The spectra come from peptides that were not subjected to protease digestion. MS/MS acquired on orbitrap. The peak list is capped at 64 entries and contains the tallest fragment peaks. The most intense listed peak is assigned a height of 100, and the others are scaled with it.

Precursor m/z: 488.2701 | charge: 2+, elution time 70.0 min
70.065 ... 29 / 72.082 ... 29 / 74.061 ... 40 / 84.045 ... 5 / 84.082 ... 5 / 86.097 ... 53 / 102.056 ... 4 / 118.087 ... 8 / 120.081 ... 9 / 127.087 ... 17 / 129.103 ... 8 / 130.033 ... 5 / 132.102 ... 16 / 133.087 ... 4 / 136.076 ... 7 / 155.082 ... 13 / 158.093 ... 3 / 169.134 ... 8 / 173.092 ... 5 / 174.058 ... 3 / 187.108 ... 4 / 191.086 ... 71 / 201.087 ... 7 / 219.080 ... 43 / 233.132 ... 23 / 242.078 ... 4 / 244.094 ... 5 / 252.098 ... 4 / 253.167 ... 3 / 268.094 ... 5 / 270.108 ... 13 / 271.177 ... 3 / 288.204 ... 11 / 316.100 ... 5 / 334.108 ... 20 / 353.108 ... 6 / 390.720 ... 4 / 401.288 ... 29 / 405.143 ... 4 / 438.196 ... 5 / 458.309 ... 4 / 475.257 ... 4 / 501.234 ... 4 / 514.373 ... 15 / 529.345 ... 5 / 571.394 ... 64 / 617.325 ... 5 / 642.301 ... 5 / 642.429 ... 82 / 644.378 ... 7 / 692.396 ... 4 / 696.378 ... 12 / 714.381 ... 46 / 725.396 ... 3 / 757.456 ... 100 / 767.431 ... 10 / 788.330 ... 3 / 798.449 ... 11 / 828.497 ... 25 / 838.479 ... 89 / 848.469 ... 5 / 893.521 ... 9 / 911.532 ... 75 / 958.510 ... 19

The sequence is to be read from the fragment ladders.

Since the precursor at m/z 488.2701 has charge 2+, its neutral mass is 974.526 Da.

y series, read from the C-terminus, beginning at water plus a proton (19.018):
y1 132.102: +113.084 = L/I
y2 288.204: +156.102 = R
y3 401.288: +113.084 = L/I
y4 514.373: +113.085 = L/I
y5 571.394: +57.021 = G
y6 642.429: +71.035 = A
y7 757.456: +115.027 = D
y8 828.497: +71.041 = A
Gap between the last y ion and the whole peptide (MH+): 147.04 = M(+15.99)

Starting from a proton (1.007), the b series reads from the N-terminus:
b2 219.080: +218.073 = possibly A + M(+15.99), or M + S (order not shown)
b3 334.108: +115.028 = D
b4 405.143: +71.035 = A

The matching sequence is M[Oxidation]ADAGILRL, which has a calculated mass of 974.522 Da. Caveat: nothing in these steps tells L from I.

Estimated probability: 99%
Ion assignments:
132.10	y1+
288.20	y2+
401.29	y3+
514.37	y4+
571.39	y5+
642.43	y6+
757.46	y7+
828.50	y8+
219.08	b2+
334.11	b3+
405.14	b4+
271.18	y2-NH3+
155.08	b2-CH4SO+
270.11	b3-CH4SO+
316.10	b3-H2O+
191.09	a2+
244.09	internal DAG
86.10	immonium L/I